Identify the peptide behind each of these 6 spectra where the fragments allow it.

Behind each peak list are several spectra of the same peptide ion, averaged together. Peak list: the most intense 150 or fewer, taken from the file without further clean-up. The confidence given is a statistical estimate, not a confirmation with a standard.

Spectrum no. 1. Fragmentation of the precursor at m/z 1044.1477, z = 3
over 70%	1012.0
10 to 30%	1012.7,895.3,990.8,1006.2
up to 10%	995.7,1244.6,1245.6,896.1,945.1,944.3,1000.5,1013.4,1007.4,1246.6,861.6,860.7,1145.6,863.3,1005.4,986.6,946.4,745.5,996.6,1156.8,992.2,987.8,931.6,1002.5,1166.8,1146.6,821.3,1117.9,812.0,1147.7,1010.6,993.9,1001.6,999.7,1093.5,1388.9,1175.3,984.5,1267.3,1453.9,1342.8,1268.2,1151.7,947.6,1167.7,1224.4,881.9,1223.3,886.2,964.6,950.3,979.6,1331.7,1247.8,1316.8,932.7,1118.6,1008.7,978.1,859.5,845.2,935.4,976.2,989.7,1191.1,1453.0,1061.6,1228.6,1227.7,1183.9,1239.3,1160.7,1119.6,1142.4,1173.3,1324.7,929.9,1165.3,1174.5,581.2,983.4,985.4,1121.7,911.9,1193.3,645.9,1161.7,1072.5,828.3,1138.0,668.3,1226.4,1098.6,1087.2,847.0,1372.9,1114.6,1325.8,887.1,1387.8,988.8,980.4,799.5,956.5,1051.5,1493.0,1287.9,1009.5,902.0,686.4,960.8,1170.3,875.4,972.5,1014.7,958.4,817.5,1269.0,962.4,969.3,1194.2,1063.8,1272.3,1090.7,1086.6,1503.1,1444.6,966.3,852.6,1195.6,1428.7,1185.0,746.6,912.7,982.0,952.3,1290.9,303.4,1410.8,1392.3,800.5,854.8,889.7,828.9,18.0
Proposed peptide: KEELGELFAQVPS(ph)M(ox)GEEGGDADLSIEKR - 85%
Chemical formula: C129H209N34O52PS
Marked peaks: 1012.0: p-H3PO4+++ | 895.3: y16++ or y17-H3PO4++ | 995.7: y27-H2O+++ | 1244.6: b11 | 1245.6: b11 M+1 | 1000.5: b9-NH3 | 1145.6: b10 | 1005.4: b18-H2O++ | 946.4: b8 | 745.5: y6 | 1146.6: b10 M+1 | 1001.6: b9-NH3 M+1 | 947.6: b8 M+1 | 746.6: y6 M+1

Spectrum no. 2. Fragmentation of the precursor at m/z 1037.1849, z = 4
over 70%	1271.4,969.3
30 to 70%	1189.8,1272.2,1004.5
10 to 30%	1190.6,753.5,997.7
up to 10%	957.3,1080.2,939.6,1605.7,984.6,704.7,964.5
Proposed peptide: TKC(cam)S(ph)NDDVYDNNVYNNNVYDNNVHNNNVHNNNVR - 30%; alternatively T(ph)KC(cam)SNDDVYDNNVYNNNVYDNNVHNNNVHNNNVR - 15%; alternatively TKC(cam)SNDDVY(ph)DNNVYNNNVYDNNVHNNNVHNNNVR - 10%
The site of the modification is ambiguous.
Marked peaks (top candidate): 1271.4: y21++ | 969.3: y16++ | 1189.8: y20++ | 753.5: y6 | 1605.7: b13 | 704.7: b12-H3PO4++

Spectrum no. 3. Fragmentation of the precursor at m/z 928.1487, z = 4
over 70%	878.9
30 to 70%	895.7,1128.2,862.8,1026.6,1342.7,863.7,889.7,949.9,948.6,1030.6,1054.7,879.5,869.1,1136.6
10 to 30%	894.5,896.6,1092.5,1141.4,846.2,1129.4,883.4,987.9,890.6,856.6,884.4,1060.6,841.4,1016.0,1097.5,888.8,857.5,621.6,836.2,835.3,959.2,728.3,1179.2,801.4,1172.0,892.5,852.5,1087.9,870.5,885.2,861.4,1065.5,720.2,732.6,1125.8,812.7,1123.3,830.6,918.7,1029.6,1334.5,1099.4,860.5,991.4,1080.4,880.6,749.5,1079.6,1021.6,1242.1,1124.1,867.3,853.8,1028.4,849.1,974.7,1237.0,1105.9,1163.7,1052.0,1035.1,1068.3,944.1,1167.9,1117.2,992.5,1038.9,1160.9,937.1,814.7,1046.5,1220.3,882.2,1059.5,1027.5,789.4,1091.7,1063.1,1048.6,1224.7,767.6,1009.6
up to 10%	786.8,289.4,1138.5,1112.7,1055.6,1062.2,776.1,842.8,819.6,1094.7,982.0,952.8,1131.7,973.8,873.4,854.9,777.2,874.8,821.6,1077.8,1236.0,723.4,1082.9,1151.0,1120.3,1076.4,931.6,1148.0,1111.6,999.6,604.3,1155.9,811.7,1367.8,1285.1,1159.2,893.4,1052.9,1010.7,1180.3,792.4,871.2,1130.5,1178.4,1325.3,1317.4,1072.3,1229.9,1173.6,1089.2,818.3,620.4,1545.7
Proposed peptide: YSLDQNNIY(ph)QQANSFNQFNENAYNQNAFNR - 50%; alternatively YSLDQNNIYQQANS(ph)FNQFNENAYNQNAFNR - 25%; alternatively YS(ph)LDQNNIYQQANSFNQFNENAYNQNAFNR - 10%
The site of the modification is ambiguous.
Marked peaks (top candidate): 1026.6: y8 | 1342.7: b22++ | 948.6: b8 | 1097.5: y9 | 621.6: y5 | 749.5: y6 | 1027.5: y8 M+1 | 289.4: y2

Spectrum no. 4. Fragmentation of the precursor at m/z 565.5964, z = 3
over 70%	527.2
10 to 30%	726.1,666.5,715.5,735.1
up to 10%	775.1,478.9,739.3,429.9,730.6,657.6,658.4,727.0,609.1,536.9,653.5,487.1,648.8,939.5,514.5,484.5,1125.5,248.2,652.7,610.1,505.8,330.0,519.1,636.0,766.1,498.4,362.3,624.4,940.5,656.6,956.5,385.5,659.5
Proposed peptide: HKDNEDAES(ph)VKSKK - 65%; alternatively HKDNEDAESVKS(ph)KK - 30%
The site of the modification is ambiguous.
Marked peaks (top candidate): 527.2: y9-H2O++ | 726.1: b13-H3PO4++ | 666.5: y12-H3PO4++ | 715.5: y12++ | 775.1: b13++ | 478.9: y8++ | 739.3: b6 | 429.9: y8-H3PO4++ | 730.6: y13-H3PO4++ | 657.6: y11++ | 609.1: y11-H3PO4++ | 956.5: y8

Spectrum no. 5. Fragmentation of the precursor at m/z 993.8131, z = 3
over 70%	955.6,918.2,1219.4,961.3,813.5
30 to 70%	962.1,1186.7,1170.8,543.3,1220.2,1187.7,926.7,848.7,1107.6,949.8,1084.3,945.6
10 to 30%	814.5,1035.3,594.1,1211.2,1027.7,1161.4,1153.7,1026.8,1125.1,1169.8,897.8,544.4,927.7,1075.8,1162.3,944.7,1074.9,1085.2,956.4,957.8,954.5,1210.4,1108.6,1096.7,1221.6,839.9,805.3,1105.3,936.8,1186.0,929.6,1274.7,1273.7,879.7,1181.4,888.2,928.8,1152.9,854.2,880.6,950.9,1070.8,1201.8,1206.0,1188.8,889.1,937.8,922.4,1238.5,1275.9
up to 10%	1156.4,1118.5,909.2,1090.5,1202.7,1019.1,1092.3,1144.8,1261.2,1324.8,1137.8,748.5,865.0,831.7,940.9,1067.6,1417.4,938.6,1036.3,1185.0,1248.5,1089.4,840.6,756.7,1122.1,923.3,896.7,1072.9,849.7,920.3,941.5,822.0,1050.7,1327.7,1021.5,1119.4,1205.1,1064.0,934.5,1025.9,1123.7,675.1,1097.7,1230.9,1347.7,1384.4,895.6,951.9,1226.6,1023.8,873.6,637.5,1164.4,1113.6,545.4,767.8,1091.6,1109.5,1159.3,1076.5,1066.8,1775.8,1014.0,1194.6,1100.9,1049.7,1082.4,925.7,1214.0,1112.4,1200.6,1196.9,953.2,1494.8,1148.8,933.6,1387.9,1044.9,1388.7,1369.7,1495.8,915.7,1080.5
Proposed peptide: IVNSDTHNIINGS(ph)FNSPYIGNVPLGEK - 45%; alternatively IVNS(ph)DTHNIINGSFNSPYIGNVPLGEK - 35%; alternatively IVNSDT(ph)HNIINGSFNSPYIGNVPLGEK - 5%; alternatively IVNSDTHNIINGSFNS(ph)PYIGNVPLGEK - 5%
The site of the modification is ambiguous.
Marked peaks (top candidate): 1219.4: b22++ | 961.3: p-H3PO4+++ | 813.5: y8 | 1186.7: y11 | 543.3: y5 | 1187.7: y11 M+1 | 926.7: y9 | 848.7: b16-H3PO4++ | 1107.6: b10 | 1084.3: b19++ | 814.5: y8 M+1 | 1035.3: b19-H3PO4++ | 1027.7: b18++ | 1169.8: b21++ | 544.4: y5 M+1 | 927.7: y9 M+1 | 944.7: y18-H3PO4++ | 1108.6: b10 M+1 | 1221.6: b11 | 1273.7: y12 | 854.2: b15++ | 1417.4: b26++ | 1347.7: b13-H3PO4 | 1775.8: b16-H2O | 1494.8: b14-H3PO4 | 1387.9: y13 | 1388.7: y13 M+1 | 1369.7: y13-H2O | 1495.8: b14-H3PO4 M+1

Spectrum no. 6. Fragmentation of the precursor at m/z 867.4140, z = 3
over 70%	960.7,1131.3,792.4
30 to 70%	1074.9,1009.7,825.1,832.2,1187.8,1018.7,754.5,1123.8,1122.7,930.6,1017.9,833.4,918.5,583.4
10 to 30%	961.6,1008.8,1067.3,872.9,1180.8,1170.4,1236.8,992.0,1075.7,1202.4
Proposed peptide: KIILDSVSDKEC(cam)S(ph)DAKENNINK - 60%; alternatively KIILDSVS(ph)DKEC(cam)SDAKENNINK - 15%; alternatively KIILDS(ph)VSDKEC(cam)SDAKENNINK - 10%
The site of the modification is ambiguous.
Marked peaks (top candidate): 1131.3: y20-H3PO4++ | 1009.7: y17++ | 825.1: y21+++ | 1187.8: y21-H3PO4++ | 1123.8: y19++ | 930.6: y8 | 1017.9: y18-H3PO4++ | 583.4: b5 | 1067.3: y18++ | 872.9: y14++ | 1170.4: b20++ | 1236.8: y21++

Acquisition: organism=Plasmodium falciparum. Fragmentation by CID. Fragment m/z values are accurate only to about 0.5.